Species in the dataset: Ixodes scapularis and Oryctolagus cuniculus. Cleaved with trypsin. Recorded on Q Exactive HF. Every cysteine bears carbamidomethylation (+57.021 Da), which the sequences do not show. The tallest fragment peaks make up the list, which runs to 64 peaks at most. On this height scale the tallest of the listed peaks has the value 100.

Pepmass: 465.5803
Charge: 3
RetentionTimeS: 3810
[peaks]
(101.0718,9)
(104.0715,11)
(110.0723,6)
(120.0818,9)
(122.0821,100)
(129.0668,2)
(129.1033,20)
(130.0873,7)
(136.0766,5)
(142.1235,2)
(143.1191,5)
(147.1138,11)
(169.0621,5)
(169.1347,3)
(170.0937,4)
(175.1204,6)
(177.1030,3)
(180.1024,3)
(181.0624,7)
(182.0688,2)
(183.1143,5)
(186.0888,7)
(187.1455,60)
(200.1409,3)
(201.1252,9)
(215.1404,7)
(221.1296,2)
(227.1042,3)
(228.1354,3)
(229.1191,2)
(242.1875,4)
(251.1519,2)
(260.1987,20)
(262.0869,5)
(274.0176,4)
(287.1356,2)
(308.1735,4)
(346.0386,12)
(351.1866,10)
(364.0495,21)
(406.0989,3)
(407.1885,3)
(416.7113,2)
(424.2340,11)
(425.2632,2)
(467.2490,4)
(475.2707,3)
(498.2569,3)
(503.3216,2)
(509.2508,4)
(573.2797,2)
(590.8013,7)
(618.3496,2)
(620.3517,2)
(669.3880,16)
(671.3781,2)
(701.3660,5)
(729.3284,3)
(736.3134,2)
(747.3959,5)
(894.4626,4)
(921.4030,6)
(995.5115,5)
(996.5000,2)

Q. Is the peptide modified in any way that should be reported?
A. No modification to report.

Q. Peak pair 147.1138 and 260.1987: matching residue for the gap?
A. The difference is 113.0849, which corresponds to leucine or isoleucine (L/I), residue mass 113.0841.

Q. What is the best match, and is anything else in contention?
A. TLGQTFEDKDLK
Confidence: 99%

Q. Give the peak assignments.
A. 101.07 is imm(Q), 120.08 is imm(F), 129.10 is y1-H2O, 130.09 is y1-NH3, 147.11 is y1, 187.15 is a2, 215.14 is b2, 242.19 is y2-H2O, 260.20 is y2, 287.14 is internal GQT, 498.26 is y8++, 503.32 is y4, 590.80 is y10++, 618.35 is y5, 747.40 is y6, 894.46 is y7, 995.51 is y8

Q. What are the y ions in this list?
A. y1, y2, y4, y5, y6, y7, y8 and y10.

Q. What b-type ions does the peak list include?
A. b2.